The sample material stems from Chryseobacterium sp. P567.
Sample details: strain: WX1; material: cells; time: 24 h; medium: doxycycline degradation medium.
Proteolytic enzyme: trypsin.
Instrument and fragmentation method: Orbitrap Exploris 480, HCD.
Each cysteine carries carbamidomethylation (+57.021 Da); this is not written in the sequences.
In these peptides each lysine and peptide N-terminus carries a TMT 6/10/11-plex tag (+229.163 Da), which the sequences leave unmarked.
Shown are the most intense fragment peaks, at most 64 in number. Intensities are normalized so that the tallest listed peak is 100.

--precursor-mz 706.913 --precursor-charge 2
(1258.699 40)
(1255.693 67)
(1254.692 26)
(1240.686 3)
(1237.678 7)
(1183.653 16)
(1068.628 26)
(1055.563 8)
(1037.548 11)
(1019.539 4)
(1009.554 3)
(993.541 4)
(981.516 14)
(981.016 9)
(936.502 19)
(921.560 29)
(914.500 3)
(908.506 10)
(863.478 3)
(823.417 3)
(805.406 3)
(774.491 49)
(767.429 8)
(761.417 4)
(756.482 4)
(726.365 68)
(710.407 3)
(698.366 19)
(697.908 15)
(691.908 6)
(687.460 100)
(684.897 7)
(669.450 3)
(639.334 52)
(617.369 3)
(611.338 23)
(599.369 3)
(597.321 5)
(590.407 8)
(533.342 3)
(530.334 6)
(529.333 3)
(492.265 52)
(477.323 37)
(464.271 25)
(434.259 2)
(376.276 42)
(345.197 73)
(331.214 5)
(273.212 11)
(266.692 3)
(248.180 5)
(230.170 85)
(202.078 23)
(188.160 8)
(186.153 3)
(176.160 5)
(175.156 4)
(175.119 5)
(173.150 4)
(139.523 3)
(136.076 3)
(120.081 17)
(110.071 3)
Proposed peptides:
1. DFFSPLTK [almost certain]
Chemical formula: C62[13C]8H107N11[15N]2O17
Intensity explained: 70%
Backbone bonds with an ion: 7 of 7
Order not fixed by the main ion series: none
Explained peaks: y1 at 376.276 | y2 at 477.323 | y3 at 590.407 | y4 at 687.460 | y5 at 774.491 | y6 at 921.560 | y7 at 1068.628 | b1 at 345.197 | b2 at 492.265 | b3 at 639.334 | b4 at 726.365 | b5 at 823.417 | b6 at 936.502 | b7 at 1037.548 | y4-H2O at 669.450 | y5-H2O at 756.482 | b5-H2O at 805.406 | b7-H2O at 1019.539 | a2 at 464.271 | a3 at 611.338 | a4 at 698.366 | a6 at 908.506 | a7 at 1009.554 | precursor-H2O^2 at 697.908 | F immonium at 120.081 | intact tag at 230.170